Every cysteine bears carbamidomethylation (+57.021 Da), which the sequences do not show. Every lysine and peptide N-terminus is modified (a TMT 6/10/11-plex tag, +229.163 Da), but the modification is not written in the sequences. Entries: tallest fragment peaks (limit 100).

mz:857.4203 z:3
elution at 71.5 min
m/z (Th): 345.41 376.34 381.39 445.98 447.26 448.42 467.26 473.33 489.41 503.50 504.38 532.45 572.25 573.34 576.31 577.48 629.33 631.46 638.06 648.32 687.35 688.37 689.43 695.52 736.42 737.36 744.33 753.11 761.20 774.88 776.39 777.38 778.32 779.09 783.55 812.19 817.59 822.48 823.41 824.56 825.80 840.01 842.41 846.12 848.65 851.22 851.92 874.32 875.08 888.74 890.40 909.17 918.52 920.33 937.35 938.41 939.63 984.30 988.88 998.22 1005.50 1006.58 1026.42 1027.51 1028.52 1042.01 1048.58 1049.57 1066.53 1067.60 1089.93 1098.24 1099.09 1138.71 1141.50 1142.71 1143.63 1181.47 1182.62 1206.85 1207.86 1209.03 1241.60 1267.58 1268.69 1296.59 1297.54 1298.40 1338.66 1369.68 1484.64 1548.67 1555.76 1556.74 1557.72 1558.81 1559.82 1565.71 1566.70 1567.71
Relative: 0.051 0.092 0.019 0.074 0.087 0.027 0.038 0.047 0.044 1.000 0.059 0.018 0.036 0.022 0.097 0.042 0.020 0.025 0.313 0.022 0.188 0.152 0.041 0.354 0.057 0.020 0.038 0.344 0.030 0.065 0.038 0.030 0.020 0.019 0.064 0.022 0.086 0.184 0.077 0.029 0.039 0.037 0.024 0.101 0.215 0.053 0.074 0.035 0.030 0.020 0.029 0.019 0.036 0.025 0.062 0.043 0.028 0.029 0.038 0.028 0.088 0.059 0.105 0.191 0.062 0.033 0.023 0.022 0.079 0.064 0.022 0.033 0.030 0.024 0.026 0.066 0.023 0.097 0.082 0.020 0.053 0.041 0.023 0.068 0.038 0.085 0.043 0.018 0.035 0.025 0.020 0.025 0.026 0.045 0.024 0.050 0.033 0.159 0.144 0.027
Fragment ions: b6++ 503.50, b10++ 695.52, b11++ 753.11, b9++ 638.06, y12+ 1565.71, y12+ isotope 1566.70, y3+ 576.31, y8+ 1181.47, y1+ 376.34, b6+ 1005.50, b12++ 817.59, y9+ 1296.59, y8+ isotope 1182.62, y7+ 1066.53, y7+ isotope 1067.60, b6+ isotope 1006.58, y4+ 736.42, y2+ 489.41, y9+ isotope 1297.54, y3+ isotope 577.48, b3+ 648.32, y4+ isotope 737.36
What it could be: {"RYVLEDGPDDDENSCSLK": "99%"}
Mods: only the fixed ones; Cleavages seen: 10 of 17; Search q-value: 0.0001; Protein's organism: Mus musculus; Precursor neutral mass: 2569.239 Da

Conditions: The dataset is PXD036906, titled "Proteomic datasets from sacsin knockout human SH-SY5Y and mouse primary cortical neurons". The sample material stems from Mus musculus. Cleaved with trypsin. These are CID spectra. Fragment m/z values are accurate only to about 0.5.